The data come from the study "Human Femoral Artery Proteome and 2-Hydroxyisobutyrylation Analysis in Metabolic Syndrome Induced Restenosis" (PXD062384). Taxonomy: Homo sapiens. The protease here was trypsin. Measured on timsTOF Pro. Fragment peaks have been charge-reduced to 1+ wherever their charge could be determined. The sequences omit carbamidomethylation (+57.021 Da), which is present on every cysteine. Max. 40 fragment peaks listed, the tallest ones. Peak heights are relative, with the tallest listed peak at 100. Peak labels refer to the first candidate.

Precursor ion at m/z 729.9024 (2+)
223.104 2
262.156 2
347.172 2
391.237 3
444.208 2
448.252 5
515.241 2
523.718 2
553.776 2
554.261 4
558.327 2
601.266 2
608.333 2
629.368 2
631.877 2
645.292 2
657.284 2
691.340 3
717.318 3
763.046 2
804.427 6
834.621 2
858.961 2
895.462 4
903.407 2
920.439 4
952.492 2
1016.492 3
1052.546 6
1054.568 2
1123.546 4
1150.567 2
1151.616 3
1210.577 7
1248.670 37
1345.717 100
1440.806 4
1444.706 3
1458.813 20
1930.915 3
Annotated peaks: 391.237 -> y3 +PFK; 448.252 -> y4 +G; 691.340 -> y6 +NE; 804.427 -> y7 +I; 1052.546 -> y9 +TF; 1151.616 -> y10 +V; 1248.670 -> y11 +P; 1345.717 -> y12 +P; 1458.813 -> prec; 558.327 -> int PVTFI
Peptide: IPPVTFINEGPFK
Confidence: 0.99
Alternatives: none
Molecular formula: C71H107N15O18
Cleavages seen: 8 of 12
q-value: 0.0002
Protein: Angiopoietin-related protein 1 (ANGPTL1, O95841)
Residues whose order the peaks leave open: T5-F6, N8-E9, P11-K13